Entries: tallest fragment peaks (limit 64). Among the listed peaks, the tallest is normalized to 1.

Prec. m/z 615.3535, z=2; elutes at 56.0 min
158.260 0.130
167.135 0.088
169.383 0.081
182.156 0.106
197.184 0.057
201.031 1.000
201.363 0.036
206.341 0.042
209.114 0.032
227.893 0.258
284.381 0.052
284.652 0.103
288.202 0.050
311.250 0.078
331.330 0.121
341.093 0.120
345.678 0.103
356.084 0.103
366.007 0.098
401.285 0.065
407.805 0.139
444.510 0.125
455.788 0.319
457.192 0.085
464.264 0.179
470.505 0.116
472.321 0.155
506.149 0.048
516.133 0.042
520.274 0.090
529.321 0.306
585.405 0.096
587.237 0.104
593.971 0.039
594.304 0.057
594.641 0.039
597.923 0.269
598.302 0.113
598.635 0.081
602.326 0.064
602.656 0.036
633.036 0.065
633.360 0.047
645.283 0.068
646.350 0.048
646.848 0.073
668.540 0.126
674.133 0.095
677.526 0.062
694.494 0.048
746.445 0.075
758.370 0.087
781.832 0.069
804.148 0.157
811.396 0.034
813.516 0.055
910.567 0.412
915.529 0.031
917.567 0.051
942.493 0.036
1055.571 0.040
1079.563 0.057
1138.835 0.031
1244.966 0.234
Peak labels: 288.202 [y2]; 401.285 [y3]; 472.321 [y4]; 585.405 [y5]; 813.516 [y7]; 910.567 [y8]; 455.788 [y8++]; 529.321 [y9++]; 645.283 [b6]; 758.370 [b7]; 942.493 [b9]; 1055.571 [b10]; 811.396 [b8-H2O]
Candidate: GDFPDILALLR (90%)
Modifications: none | Chemical formula: C57H92N14O16 | Mass error: +8.8 ppm | Explained intensity: 24% | Bond coverage: 8 of 10 | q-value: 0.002 | Termini: one end was not made by the enzyme | Residues the ladder does not order: G1-D2, D5-I6

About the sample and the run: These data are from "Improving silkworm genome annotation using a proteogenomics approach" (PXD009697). Biological source: Bombyx mori. Protease used: trypsin. For these measurements the instrument was LTQ Orbitrap.